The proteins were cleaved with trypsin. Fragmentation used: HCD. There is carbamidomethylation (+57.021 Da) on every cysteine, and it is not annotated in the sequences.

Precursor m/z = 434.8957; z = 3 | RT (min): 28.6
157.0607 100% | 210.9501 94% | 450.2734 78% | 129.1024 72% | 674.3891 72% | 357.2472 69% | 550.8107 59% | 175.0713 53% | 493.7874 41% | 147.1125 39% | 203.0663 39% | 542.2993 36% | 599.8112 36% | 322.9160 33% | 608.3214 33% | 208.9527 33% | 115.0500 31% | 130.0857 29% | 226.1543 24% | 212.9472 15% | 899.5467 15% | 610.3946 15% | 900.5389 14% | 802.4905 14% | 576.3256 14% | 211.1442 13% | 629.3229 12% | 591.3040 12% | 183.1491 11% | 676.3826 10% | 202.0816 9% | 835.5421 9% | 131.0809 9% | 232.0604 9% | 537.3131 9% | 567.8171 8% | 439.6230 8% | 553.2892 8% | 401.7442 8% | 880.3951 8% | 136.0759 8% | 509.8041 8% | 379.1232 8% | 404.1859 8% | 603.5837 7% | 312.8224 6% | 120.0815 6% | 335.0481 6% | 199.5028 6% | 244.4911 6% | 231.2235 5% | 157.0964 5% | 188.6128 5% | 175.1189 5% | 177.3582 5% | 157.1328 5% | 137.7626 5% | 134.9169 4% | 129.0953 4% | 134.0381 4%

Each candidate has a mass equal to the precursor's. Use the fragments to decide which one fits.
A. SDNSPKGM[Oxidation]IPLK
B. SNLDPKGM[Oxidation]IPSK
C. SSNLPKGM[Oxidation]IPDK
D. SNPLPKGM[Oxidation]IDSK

Option A: SDNSPKGM[Oxidation]IPLK. Matched b and y ions per candidate: 11 for A, 3 for B, 3 for C and 3 for D.

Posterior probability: 0.99
Explained peaks:
- y1, 147.1125
- y3, 357.2472
- y6, 674.3891
- y7, 802.4905
- y7++, 401.7442
- y8, 899.5467
- y8++, 450.2734
- y9++, 493.7874
- y10++, 550.8107
- y11++, 608.3214
- b2, 203.0663
- y1-H2O, 129.1024
- y1-NH3, 130.0857
- y6-CH4SO, 610.3946
- y8-CH4SO, 835.5421
- y10-NH3++, 542.2993
- y11-CH4SO++, 576.3256
- y11-NH3++, 599.8112
- a2, 175.0713
- internal-IP-CO, 183.1491
- internal-NS, 202.0816
- internal-IP, 211.1442
- internal-PK, 226.1543